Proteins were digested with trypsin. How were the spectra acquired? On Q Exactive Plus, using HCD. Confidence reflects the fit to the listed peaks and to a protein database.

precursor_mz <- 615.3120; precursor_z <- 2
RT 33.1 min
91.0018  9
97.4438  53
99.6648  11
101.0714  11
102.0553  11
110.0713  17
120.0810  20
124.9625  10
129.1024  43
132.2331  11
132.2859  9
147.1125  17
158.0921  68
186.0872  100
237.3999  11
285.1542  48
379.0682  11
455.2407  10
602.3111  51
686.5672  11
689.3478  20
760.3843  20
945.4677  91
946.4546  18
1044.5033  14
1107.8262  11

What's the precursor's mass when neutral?
Subtract 1.00728 from the m/z and multiply the result by 2: 1228.609 Da.

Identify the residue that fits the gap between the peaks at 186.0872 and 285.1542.
That is a gap of 99.0670, so it matches valine (V) (residue mass 99.0684).

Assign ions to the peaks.
147.11 (y1), 602.31 (y6), 689.35 (y7), 760.38 (y8), 945.47 (y10), 186.09 (b2), 285.15 (b3), 129.10 (y1-18), 158.09 (a2), 101.07 (immonium Q), 102.06 (immonium E)

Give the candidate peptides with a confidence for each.
NAVGQASPEASAK
Chance of being right: 99%

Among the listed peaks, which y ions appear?
y1, y6, y7, y8 and y10.

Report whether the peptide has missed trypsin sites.
It has none.

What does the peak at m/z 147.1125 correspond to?
m/z 147.1125 corresponds to y1, i.e. the last residue (K), charge 1+.

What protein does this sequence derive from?
Microtubule-associated tumor suppressor candidate 2 homolog (Mtus2, Q3UHD3), residues 135 to 147.